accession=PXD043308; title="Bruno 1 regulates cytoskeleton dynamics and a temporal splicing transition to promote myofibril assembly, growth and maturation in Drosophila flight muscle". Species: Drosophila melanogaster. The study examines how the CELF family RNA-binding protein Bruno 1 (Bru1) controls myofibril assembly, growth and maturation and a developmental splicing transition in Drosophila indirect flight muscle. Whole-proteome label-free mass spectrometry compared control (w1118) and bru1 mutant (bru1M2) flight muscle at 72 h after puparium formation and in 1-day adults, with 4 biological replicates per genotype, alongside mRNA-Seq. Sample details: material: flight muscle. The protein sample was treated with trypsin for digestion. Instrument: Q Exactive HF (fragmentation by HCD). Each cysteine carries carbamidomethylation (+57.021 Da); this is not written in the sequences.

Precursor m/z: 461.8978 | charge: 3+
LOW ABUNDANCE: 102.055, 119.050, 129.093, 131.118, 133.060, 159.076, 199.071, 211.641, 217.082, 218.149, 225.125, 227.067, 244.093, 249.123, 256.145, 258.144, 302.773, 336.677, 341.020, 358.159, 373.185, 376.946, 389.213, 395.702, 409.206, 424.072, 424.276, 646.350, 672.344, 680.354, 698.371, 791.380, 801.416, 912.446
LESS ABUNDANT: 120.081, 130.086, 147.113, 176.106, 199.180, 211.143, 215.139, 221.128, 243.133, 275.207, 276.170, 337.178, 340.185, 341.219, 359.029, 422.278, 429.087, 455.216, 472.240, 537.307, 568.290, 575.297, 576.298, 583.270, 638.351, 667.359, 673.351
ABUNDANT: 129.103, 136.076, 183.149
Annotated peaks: 102.055 [immonium E], 120.081 [immonium F], 129.103 [y1-18], 130.086 [y1-17], 136.076 [immonium Y], 147.113 [y1], 183.149 [a2], 199.071 [int. TD-18], 211.143 [b2], 211.641 [y3(2+)], 215.139 [int. LE-28], 217.082 [int. TD], 225.125 [int. LE-18], 243.133 [int. LE], 244.093 [int. DQ], 275.207 [y2], 276.170 [int. FK], 340.185 [b3], 358.159 [int. LED], 422.278 [y3], 455.216 [b4], 537.307 [y4], 583.270 [b5], 638.351 [y5], 801.416 [y6], 912.446 [y7-17]
Candidate: PLEDQYTDFKK
Probability: 99%
Mods: none | Formula: C63H94N14O21 | Monoisotopic mass: 1382.6718 Da | Error: -0.2 ppm | Intensity explained: 61% | Backbone bonds with an ion: 9 of 10 | Source protein: Protein Obscurin (Obsc, A8DYP0) | Location: 2816-2826 | Species: Drosophila melanogaster